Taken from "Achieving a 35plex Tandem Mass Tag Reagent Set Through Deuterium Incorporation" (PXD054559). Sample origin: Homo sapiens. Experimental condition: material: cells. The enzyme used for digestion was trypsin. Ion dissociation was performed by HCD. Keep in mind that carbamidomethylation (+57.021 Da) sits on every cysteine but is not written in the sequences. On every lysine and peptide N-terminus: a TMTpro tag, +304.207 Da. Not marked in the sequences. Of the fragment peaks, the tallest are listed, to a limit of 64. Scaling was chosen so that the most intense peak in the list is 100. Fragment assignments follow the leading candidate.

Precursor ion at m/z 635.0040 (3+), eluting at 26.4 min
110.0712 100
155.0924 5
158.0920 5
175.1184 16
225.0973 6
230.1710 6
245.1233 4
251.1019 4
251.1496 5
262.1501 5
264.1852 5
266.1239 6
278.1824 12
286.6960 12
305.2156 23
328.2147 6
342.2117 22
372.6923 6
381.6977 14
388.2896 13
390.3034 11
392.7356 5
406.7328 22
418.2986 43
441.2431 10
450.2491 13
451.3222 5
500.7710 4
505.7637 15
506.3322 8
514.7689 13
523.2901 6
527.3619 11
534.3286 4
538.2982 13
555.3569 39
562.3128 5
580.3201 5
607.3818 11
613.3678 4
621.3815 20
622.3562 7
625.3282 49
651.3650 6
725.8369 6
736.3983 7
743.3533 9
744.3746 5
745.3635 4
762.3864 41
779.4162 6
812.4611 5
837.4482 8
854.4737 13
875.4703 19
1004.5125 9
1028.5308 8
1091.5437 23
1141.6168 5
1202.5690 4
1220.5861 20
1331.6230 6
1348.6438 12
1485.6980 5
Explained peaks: 175.1184 -> y1+, 262.1501 -> y2+, 538.2982 -> y4+, 625.3282 -> y5+, 762.3864 -> y6+, 381.6977 -> y6++, 875.4703 -> y7+, 1004.5125 -> y8+, 1091.5437 -> y9+, 1220.5861 -> y10+, 1348.6438 -> y11+, 1485.6980 -> y12+, 743.3533 -> y12++, 418.2986 -> b1+, 555.3569 -> b2+, 278.1824 -> b2++, 342.2117 -> b3++, 812.4611 -> b4+, 406.7328 -> b4++, 450.2491 -> b5++, 1028.5308 -> b6+, 514.7689 -> b6++, 1141.6168 -> b7+, 158.0920 -> y1-NH3+, 245.1233 -> y2-NH3+, 744.3746 -> y6-H2O+, 745.3635 -> y6-NH3+, 372.6923 -> y6-H2O++, 1202.5690 -> y10-H2O+, 1331.6230 -> y11-NH3+, 441.2431 -> b5-H2O++, 505.7637 -> b6-H2O++, 390.3034 -> a1+, 527.3619 -> a2+, 225.0973 -> internal-HS, 251.1019 -> internal-SY, 251.1496 -> internal-LH, 266.1239 -> internal-HQ, 110.0712 -> H immonium, 305.2156 -> cleaved tag
Possible peptides: {"IHQESELHSYLSR": 0.99}
Monoisotopic mass: 1901.9920 Da; Error: -1.0 ppm; Bonds covered: 11 of 12; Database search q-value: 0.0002; Protein: E3 ubiquitin-protein ligase CHIP (STUB1, Q9UNE7); Residues: 155-167; Protein's organism: Homo sapiens; Measured neutral mass: 1901.990 Da; Order taken from the database: Y10-L11